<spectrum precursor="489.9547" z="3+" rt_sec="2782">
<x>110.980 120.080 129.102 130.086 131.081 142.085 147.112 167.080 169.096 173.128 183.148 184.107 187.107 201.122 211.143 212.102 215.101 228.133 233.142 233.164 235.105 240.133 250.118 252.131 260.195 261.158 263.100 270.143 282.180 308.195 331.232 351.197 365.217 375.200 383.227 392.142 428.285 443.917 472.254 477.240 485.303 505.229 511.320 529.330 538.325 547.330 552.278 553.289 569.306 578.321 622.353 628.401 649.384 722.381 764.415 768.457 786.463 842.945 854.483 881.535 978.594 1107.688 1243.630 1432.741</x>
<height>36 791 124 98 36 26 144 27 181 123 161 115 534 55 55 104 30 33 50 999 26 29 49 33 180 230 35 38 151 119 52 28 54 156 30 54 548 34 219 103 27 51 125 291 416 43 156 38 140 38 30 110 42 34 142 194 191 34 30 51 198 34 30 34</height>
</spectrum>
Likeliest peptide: FINPPIGTVTPALK (prob. 99%)
Modified residues: none; Precursor error: -5.1 ppm; Share of listed intensity explained: 81%; Organism: Homo sapiens; Observed mass: 1466.842 Da
Ion assignments: a2+ 233.164, F immonium 120.080, y4+ 428.285, y11-H2O++ 538.325, y5+ 529.330, b2+ 261.158, b4+ 472.254, y10-H2O+ 978.594, y8-H2O+ 768.457, y8+ 786.463, int. PA 169.096, y2+ 260.195, int. PI-CO 183.148, b5-NH3+ 552.278, b3+ 375.200, int. PAL 282.180, y1+ 147.112, b5+ 569.306, y5-H2O+ 511.320, y1-H2O+ 129.102, int. TV-CO 173.128, int. PPI 308.195, int. NP-CO 184.107, y6+ 628.401, int. NP 212.102, y1-NH3+ 130.086, int. PI 211.143, int. TV 201.122, int. PPIG 365.217, y3+ 331.232, y9-H2O+ 881.535, y11++ 547.330, int. TPA 270.143, b7-NH3+ 722.381, int. TPA-H2O 252.131, int. IN 228.133, int. TPAL 383.227

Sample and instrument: The sample material stems from Homo sapiens. MS/MS fragmentation: HCD.